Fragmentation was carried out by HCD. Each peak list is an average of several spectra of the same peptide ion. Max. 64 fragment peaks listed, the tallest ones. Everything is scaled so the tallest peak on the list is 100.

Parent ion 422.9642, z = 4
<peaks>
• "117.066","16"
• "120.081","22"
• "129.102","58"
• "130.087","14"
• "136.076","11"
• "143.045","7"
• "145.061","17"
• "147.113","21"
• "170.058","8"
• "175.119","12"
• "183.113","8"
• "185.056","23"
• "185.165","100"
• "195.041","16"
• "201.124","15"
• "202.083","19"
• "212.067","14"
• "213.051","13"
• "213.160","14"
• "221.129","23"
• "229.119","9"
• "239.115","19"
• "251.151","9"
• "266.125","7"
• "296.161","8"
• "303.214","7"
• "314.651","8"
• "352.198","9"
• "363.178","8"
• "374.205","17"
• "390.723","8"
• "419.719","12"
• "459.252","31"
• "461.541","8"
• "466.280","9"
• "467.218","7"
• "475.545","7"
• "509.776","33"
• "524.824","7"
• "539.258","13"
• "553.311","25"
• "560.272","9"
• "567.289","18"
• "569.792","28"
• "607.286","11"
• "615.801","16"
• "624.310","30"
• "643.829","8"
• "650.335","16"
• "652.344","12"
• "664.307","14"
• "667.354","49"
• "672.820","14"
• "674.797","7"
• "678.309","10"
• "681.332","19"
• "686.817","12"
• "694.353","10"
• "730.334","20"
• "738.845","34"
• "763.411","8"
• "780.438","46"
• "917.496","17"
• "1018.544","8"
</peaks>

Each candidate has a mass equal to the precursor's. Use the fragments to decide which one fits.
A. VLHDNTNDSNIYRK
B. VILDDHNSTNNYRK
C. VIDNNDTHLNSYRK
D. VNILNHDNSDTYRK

The answer is VIDNNDTHLNSYRK, option C. Number of matched b and y ions: 7 for A, 7 for B, 16 for C and 3 for D.

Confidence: near certain, 99%
Fragment matches: y1 = 147.113; y2 = 303.214; y3 = 466.280; y4 = 553.311; y5 = 667.354; y6 = 780.438; y6^2+ = 390.723; y7 = 917.496; y7^2+ = 459.252; y8 = 1018.544; y8^2+ = 509.776; y9^2+ = 567.289; y10^2+ = 624.310; y11^2+ = 681.332; y12^2+ = 738.845; b2 = 213.160; y1-18 = 129.102; y1-17 = 130.087; y6-17 = 763.411; y10-17^2+ = 615.801; y11-17^2+ = 672.820; y12-17^2+ = 730.334; a2 = 185.165; int(ID-28) = 201.124; int(NS) = 202.083; int(ID) = 229.119; int(TH) = 239.115; int(HL) = 251.151; int(THL) = 352.198; int(DTHL) = 467.218; imm. Y = 136.076